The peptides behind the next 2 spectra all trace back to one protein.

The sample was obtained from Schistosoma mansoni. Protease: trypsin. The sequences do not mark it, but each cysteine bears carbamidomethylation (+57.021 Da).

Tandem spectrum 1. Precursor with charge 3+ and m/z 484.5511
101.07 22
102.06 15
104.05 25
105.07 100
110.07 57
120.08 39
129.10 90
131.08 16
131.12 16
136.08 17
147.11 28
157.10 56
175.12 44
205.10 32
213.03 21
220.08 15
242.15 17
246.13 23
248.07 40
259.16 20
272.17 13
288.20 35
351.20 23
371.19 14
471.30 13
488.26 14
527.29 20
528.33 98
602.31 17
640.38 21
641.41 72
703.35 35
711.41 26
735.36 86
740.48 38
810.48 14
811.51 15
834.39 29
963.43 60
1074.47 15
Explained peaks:
  129.10 y1-H2O
  963.43 y8
  110.07 H immonium
  248.07 b2
  120.08 F immonium
  703.35 y6
  834.39 y7
  147.11 y1
  104.05 M immonium
  351.20 y3
  101.07 Q immonium
  602.31 y5
  1074.47 y9-NH3
  220.08 a2
  102.06 E immonium
  488.26 y4
  371.19 IQE internal
Candidate sequences: {"SCIQEMTNHGFK": "99%"}

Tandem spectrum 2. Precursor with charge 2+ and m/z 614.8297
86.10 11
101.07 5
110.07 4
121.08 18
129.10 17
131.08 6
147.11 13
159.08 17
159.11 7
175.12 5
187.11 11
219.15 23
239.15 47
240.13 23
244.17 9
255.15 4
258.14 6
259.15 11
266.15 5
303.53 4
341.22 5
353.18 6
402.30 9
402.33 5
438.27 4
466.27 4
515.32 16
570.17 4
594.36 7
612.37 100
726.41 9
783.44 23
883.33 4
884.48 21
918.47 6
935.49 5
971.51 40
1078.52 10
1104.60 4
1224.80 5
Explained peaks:
  612.37 y6
  971.51 y10
  240.13 b3-H2O
  783.44 y8
  884.48 y9
  159.08 b2
  129.10 y1-H2O
  515.32 y5
  147.11 y1
  86.10 L/I immonium
  187.11 SV internal
  726.41 y7
  594.36 y6-H2O
  159.11 SV-CO internal
  258.14 b3
  131.08 a2
  353.18 PPAS internal
  266.15 PPA internal
  466.27 PPASI internal
Candidate sequences: {"ASVSTGNPPASIK": "99%"}

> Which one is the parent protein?
Striatin, putative (A0A3Q0KRZ7).

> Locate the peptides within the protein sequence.
ASVSTGNPPASIK (113-125), SCIQEMTNHGFK (890-901).

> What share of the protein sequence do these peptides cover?
3% of the sequence (25 out of 934 residues).